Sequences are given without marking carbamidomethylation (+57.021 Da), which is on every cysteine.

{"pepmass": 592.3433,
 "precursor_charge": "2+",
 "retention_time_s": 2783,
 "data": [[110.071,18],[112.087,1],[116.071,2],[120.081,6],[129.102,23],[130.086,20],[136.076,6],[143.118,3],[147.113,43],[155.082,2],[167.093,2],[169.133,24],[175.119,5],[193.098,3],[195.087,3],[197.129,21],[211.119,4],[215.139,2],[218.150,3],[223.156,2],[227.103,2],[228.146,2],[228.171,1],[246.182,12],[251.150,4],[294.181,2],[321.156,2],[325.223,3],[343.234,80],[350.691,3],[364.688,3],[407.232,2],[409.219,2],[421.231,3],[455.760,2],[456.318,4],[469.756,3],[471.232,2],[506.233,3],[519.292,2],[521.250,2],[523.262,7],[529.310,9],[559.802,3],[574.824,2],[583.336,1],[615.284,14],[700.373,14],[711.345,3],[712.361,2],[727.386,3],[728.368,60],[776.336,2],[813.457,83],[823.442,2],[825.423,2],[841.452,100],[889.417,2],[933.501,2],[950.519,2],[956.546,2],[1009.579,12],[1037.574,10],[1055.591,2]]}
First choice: ARGGESGLIPVK
Posterior probability: 0.99
Modified residues: none
Formula: C51H90N16O16
Explained intensity: 82%
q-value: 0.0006
Neutral mass: 1182.672 Da
Stretches of unproven order: A1-R2, G3-E5, S6-G7
Annotation: {"y1": 147.113, "y2": 246.182, "y3": 343.234, "y4": 456.318, "y10": 956.546, "b2": 228.146, "b5": 471.232, "b7": 615.284, "b8": 728.368, "b8 2+": 364.688, "b9": 841.452, "b9 2+": 421.231, "b10 2+": 469.756, "b11": 1037.574, "b11 2+": 519.292, "y1-H2O": 129.102, "y1-NH3": 130.086, "y2-H2O": 228.171, "y3-H2O": 325.223, "b2-NH3": 211.119, "b8-NH3": 711.345, "b9-H2O": 823.442, "a8": 700.373, "a9": 813.457, "a11": 1009.579, "precursor-H2O 2+": 583.336, "int(PV-CO)": 169.133, "int(PV)": 197.129, "imm. R-NH3": 112.087}

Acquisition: The digestion used trypsin. Data were collected with HCD fragmentation on Orbitrap Exploris 480.